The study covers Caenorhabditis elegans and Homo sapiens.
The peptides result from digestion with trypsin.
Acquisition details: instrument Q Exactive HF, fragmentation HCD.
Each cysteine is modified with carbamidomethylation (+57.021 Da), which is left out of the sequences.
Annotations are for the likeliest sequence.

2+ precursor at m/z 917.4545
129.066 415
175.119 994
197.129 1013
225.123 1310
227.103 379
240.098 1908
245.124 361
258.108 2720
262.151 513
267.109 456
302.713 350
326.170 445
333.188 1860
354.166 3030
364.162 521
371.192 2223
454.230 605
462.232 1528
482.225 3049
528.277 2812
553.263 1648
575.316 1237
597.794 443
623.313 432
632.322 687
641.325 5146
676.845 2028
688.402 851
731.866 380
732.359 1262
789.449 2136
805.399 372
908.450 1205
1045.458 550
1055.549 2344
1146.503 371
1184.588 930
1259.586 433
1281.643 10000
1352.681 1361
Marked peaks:
mz,ion
175.119,y1
197.129,a2
225.123,b2
227.103,int. PE
240.098,int. EQ-H2O
245.124,y2-NH3
258.108,int. EQ
262.151,y2
267.109,int. EH
326.170,a3
333.188,y3
354.166,b3
364.162,int. PEH
371.192,int. IEQ
454.230,a4
462.232,y4
482.225,b4
528.277,y9++
553.263,b5
575.316,y5
632.322,y11-H2O++
641.325,y11++
676.845,y12++
688.402,y6
731.866,y13-H2O++
732.359,y13-NH3++
789.449,y7
805.399,y14++
908.450,p-H2O++
1045.458,b9
1055.549,y9
1146.503,b10
1184.588,y10
1259.586,b11
1281.643,y11
1352.681,y12
Proposed sequence: (-17.03)-QIEQAPEHETLLEASR
Confidence: 0.99
Next best: none close
Mods: cyclisation to pyroglutamate on the N-terminus; Formula: C78H124N22O29; Calculated mass: 1832.8905 Da; Error: +2.2 ppm; Share of listed intensity explained: 97%; Backbone bonds with an ion: 13 of 15; From protein: Vitellogenin-6 (vit-6, P18948); Precursor neutral mass: 1832.894 Da